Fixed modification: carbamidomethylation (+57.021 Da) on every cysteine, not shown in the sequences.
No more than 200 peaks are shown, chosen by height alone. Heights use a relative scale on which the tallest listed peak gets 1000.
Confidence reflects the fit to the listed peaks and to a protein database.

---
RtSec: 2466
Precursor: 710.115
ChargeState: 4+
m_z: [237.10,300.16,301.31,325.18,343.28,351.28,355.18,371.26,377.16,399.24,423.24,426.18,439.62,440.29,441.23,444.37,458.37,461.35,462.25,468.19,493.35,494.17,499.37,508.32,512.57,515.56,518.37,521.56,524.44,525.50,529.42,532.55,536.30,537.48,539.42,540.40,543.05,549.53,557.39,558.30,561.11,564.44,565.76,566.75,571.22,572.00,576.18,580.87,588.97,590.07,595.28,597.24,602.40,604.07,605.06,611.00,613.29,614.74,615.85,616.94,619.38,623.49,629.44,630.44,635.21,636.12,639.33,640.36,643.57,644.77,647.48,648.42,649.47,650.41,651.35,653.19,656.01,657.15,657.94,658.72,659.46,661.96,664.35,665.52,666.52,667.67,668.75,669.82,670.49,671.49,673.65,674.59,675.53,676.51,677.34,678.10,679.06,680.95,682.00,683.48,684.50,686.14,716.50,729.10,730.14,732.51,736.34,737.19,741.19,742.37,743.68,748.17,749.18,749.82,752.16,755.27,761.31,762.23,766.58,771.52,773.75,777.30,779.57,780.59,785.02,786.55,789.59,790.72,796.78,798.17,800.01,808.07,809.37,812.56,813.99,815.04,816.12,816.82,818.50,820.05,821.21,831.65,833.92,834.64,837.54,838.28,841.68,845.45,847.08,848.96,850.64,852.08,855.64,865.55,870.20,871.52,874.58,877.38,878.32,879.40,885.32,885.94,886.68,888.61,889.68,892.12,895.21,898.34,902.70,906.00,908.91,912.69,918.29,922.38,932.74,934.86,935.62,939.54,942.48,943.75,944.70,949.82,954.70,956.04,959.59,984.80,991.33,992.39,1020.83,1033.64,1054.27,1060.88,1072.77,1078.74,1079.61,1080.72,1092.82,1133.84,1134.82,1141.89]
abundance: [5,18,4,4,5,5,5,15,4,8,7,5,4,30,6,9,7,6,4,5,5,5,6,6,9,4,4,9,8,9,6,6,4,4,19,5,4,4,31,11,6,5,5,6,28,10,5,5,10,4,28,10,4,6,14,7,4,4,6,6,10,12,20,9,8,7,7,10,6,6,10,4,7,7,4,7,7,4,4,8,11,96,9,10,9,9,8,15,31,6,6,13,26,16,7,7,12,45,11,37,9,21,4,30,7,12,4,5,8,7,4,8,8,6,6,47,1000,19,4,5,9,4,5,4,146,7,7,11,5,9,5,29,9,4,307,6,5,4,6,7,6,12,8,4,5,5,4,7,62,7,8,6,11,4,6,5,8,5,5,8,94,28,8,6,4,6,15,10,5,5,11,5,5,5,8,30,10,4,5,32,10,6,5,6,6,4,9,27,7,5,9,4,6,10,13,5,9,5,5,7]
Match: LADVSAPSGGPPPPHSPYSGPPSR[Methyl]GSPVR
How sure: 0.30
Not ruled out: none of these - 0.70
Observed mass: 2836.431 Da
Peak labels: 761.31 [y23+++], 813.99 [y25+++], 785.02 [y24+++], 661.96 [y19+++], 885.32 [y27+++], 680.95 [y20+++], 943.75 [y18++], 557.39 [b6], 440.29 [y4-H2O], 885.94 [y17-H2O++], 992.39 [y19++], 686.14 [y13++], 558.30 [b6 isotope], 441.23 [y4-H2O isotope]

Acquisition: Species listed for the study: Mus musculus and Rattus norvegicus. Sample conditions: method: Orbitrap Elite, nanoLC-MS/MS, CID top-10, positive; genotype: Noelin-1 knockout; treatment: affinity purification with anti-Noelin-1 antibody (commercial). Protein digestion was performed with trypsin. Which fragmentation method? CID. Expect fragment mass errors of up to 0.5 m/z.